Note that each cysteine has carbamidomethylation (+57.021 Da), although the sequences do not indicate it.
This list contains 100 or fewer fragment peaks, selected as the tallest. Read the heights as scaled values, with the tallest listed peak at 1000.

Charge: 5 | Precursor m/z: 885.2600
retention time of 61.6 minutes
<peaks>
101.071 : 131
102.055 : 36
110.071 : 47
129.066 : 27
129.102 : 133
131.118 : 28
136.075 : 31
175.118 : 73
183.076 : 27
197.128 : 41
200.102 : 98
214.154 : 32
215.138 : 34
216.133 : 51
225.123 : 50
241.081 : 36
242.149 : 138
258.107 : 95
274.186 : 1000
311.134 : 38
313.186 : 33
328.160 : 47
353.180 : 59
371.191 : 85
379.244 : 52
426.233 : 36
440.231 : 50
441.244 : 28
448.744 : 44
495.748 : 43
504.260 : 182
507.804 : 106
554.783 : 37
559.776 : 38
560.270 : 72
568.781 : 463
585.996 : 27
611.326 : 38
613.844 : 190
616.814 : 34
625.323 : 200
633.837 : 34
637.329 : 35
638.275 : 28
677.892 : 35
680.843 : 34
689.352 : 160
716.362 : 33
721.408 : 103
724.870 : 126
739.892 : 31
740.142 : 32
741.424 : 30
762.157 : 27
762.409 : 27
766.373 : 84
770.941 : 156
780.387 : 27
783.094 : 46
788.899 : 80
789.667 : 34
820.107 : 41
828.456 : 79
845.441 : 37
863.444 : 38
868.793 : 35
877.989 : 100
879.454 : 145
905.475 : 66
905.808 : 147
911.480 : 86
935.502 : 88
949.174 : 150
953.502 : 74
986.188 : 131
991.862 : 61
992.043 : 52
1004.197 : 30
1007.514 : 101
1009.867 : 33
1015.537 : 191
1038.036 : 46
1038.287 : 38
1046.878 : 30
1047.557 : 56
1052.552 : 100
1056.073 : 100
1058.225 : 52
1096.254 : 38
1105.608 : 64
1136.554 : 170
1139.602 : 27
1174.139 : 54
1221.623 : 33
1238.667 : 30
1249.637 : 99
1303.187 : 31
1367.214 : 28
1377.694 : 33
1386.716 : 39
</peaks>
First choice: KLHEEEIQELQAQIQEQ[Deamidated]HVQIDVDVSKPDLTAALRDVR
Confidence: fair, 75%
Could also be: KLHEEEIQELQAQIQ[Deamidated]EQHVQIDVDVSKPDLTAALRDVR (speculative, 20%); KLHEEEIQELQAQIQEQHVQIDVDVSKPDLTAALRDVR with an M+1 precursor (speculative, 5%)
From protein: Vimentin (VIM, P08670); Position in protein: 236-273; Protein's organism: Homo sapiens
Explained peaks, assuming the first:
- 101.071: Q immonium
- 102.055: E immonium
- 110.071: H immonium
- 175.118: y1
- 197.128: internal LT-H2O
- 200.102: internal QA
- 214.154: internal IQ-CO
- 215.138: internal LT
- 216.133: internal SK
- 242.149: internal IQ
- 258.107: internal QE
- 274.186: y2
- 313.186: internal LQA
- 328.160: internal QAQ
- 353.180: internal EIQ-H2O
- 371.191: internal EIQ
- 379.244: b3
- 440.231: b7++
- 441.244: internal LQAQ
- 495.748: b8-NH3++
- 504.260: b8++
- 507.804: y9++
- 559.776: b9-H2O++
- 560.270: b9-NH3++
- 568.781: b9++
- 613.844: y11++
- 616.814: b10-NH3++
- 625.323: b10++
- 637.329: b5
- 677.892: y12++
- 680.843: b11-NH3++
- 689.352: b11++
- 716.362: b12-NH3++
- 721.408: y13++
- 724.870: b12++
- 766.373: b6
- 770.941: y14++
- 780.387: b13-NH3++
- 783.094: y21+++
- 788.899: b13++
- 828.456: y15++
- 845.441: b14++
- 877.989: y16++
- 879.454: b7
- 935.502: y17++
- 992.043: y18++
- 1007.514: b8
- 1047.557: y19-NH3++
- 1056.073: y19++
- 1096.254: y29+++
- 1105.608: y20++
- 1136.554: b9
- 1174.139: y21++
- 1238.667: y22++
- 1249.637: b10
- 1303.187: y23++
- 1367.214: y24++
- 1377.694: b11

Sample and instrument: The sample derives from Homo sapiens. Sample conditions: strain: HEK293; material: cells; extract: total proteome; method: SILAC labelling; fraction: 05. The peptides come from proteins digested with trypsin. Fragmentation method: HCD.